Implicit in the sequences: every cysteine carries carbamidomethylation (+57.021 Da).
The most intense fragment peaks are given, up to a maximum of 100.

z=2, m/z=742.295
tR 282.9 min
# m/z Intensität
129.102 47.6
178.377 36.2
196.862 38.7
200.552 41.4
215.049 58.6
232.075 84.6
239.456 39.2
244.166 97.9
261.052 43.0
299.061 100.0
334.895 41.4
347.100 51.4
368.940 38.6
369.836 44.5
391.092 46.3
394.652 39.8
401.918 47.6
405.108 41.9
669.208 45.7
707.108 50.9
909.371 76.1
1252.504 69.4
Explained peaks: 244.166 -> y2 +PK | 909.371 -> y7 | 1252.504 -> y10 +DDI | 232.075 -> b2 +AC | 347.100 -> b3 +D | 129.102 -> y1-H2O | 391.092 -> int. CDD | 405.108 -> int. DEC
Candidate: ACDDIDECFNPK, 90%
Monoisotopic mass: 1482.5755 Da
Measured neutral mass: 1482.575 Da
Order not fixed by the main ion series: A1-C2, D4-I5, D6-N10, P11-K12

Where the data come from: The sample material stems from Trichoplax sp. H2. Experimental condition: material: whole animals. Peptides were generated by digestion with trypsin. The spectra come from Q Exactive, and fragmentation was by HCD.